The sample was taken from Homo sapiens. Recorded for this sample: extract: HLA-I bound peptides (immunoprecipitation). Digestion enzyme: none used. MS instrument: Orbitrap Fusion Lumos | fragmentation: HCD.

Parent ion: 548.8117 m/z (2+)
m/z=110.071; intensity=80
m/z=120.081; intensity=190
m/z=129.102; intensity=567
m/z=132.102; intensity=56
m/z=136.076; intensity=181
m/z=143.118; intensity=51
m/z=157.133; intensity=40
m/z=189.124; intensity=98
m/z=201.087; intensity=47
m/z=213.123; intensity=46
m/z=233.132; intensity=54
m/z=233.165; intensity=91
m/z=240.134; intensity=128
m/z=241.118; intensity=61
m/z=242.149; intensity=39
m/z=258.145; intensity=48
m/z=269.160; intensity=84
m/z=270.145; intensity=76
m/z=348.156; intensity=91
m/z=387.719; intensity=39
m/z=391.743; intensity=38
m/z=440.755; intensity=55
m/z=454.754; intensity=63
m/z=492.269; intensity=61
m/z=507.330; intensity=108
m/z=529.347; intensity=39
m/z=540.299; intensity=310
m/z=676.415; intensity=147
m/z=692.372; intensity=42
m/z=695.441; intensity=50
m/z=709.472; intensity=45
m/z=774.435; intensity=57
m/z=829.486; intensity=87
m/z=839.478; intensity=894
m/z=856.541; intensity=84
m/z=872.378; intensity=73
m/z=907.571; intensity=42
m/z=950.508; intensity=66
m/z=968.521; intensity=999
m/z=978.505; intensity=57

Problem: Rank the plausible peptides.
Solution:
- KEYFRALGL, probability 0.99

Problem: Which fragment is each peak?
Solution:
mz,ion
120.08,F immonium
132.10,y1
136.08,Y immonium
189.12,y2
240.13,b2-18
241.12,b2-17
242.15,ALG internal
258.15,b2
454.75,b7^2
529.35,y5
540.30,precursor-17^2
676.42,y6
839.48,y7
950.51,y8-18
968.52,y8

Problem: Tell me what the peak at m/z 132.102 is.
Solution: Peak at m/z 132.102, assigned y1: the last residue (L), charge 1+.

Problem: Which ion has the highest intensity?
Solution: m/z 968.521 is identified as y8, representing the last 8 residues (EYFRALGL), charge 1+.

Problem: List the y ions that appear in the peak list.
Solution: y1, y2, y5, y6, y7 and y8.

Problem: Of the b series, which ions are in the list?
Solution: b2 and b7.